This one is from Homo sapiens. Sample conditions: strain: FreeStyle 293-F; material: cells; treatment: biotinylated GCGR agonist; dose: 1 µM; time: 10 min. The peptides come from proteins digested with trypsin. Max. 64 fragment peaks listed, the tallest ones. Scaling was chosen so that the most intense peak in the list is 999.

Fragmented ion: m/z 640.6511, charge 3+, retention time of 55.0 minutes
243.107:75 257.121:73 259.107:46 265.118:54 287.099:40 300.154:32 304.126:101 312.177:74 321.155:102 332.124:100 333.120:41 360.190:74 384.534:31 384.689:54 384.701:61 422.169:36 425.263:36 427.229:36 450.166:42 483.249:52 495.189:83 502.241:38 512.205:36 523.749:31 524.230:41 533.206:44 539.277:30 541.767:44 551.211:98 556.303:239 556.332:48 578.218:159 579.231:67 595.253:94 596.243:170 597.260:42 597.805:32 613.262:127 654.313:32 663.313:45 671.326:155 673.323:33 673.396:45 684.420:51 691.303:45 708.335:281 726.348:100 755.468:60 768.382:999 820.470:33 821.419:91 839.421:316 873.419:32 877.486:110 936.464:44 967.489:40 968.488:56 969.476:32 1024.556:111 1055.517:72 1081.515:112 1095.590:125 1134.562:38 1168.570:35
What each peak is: 768.382 y6 | 839.421 b6 | 708.335 b5-H2O | 556.303 y4 | 596.243 b4-NH3 | 671.326 y5 | 613.262 b4 | 1081.515 b8 | 321.155 a2 | 726.348 b5 | 332.124 b2-NH3 | 595.253 b4-H2O | 821.419 b6-H2O | 495.189 b3-NH3 | 243.107 NQ internal | 312.177 y2 | 384.689 y6++ | 265.118 YT internal | 936.464 b7-NH3 | 967.489 y8 | 1134.562 b9-H2O | 425.263 y3 | 427.229 LNQA internal | 512.205 b3 | 873.419 b14++ | 654.313 y5-NH3 | 597.805 y10++ | 539.277 y4-NH3
Proposed sequence: [+57.0215]-QYYTLLNQAPDMLHR, 0.65
Observed mass: 1918.931 Da